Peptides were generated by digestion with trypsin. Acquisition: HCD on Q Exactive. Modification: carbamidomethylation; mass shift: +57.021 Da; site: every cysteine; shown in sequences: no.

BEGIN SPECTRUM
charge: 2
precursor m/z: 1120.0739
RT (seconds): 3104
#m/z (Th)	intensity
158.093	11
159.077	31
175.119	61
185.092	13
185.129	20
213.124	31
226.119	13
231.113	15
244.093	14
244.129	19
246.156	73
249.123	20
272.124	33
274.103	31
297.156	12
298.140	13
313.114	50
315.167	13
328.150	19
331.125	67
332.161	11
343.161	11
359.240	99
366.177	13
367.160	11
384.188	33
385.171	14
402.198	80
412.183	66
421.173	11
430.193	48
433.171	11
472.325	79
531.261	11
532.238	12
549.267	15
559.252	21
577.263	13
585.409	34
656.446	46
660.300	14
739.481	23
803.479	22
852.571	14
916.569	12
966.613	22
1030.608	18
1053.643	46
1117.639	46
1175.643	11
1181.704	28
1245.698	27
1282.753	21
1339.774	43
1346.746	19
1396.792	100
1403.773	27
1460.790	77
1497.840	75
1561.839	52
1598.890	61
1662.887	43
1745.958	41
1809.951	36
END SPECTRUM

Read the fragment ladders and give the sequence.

Precursor record: m/z 1120.0739 | charge 2+ | neutral mass 2238.133 Da.

y series from the C-terminal end, starting value H2O + H+ (19.018):
y1 175.119: +156.101 = R
y2 246.156: +71.037 = A
y3 359.240: +113.084 = L/I
y4 472.325: +113.085 = L/I
y5 585.409: +113.084 = L/I
y6 656.446: +71.037 = A
y7 803.479: +147.033 = M(+15.99)
y8 916.569: +113.090 = L/I
y9 1030.608: +114.039 = N
y10 1117.639: +87.031 = S
y11 1245.698: +128.059 = Q
y12 1346.746: +101.048 = T
y13 1403.773: +57.027 = G
y14 1460.790: +57.017 = G
y15 1561.839: +101.049 = T
y16 1662.887: +101.048 = T
y17 1809.951: +147.064 = F
From the last y ion up to MH+: 429.19 = a gap of unknown composition

From the N-terminus, the b series, with one proton (1.007) as its origin:
b2 159.077: +158.070 = maybe A + S, or G + T; order not shown
b3 274.103: +115.026 = D
b4 331.125: +57.022 = G
b5 430.193: +99.068 = V
b6 577.263: +147.070 = F

Together the steps give [158.070 Da]DGVFTTGGTQSNLM[Oxidation]ALLLAR, with each open stretch written as its mass. Each L may be isoleucine.

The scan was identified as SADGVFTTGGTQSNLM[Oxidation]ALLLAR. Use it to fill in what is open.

158.070 Da is SA, whose residues add up to 158.069.
Calculated mass 2238.131 Da; observed 2238.133 Da.

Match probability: 0.99
Fragment ions: 158.093 = y1-NH3 | 159.077 = b2 | 175.119 = y1 | 185.129 = int AL | 231.113 = int FT-H2O | 244.093 = int ADG | 246.156 = y2 | 249.123 = int FT | 272.124 = int DGV | 274.103 = b3 | 297.156 = int SNL-H2O | 313.114 = b4-H2O | 315.167 = int SNL | 331.125 = b4 | 343.161 = int ADGV | 359.240 = y3 | 402.198 = a5 | 412.183 = b5-H2O | 430.193 = b5 | 472.325 = y4 | 549.267 = a6 | 559.252 = b6-H2O | 577.263 = b6 | 585.409 = y5 | 656.446 = y6 | 660.300 = b7-H2O | 739.481 = y7-CH4SO | 803.479 = y7 | 852.571 = y8-CH4SO | 916.569 = y8 | 966.613 = y9-CH4SO | 1030.608 = y9 | 1053.643 = y10-CH4SO | 1117.639 = y10 | 1181.704 = y11-CH4SO | 1245.698 = y11 | 1282.753 = y12-CH4SO | 1339.774 = y13-CH4SO | 1346.746 = y12 | 1396.792 = y14-CH4SO | 1403.773 = y13 | 1460.790 = y14 | 1497.840 = y15-CH4SO | 1561.839 = y15 | 1598.890 = y16-CH4SO | 1662.887 = y16 | 1745.958 = y17-CH4SO | 1809.951 = y17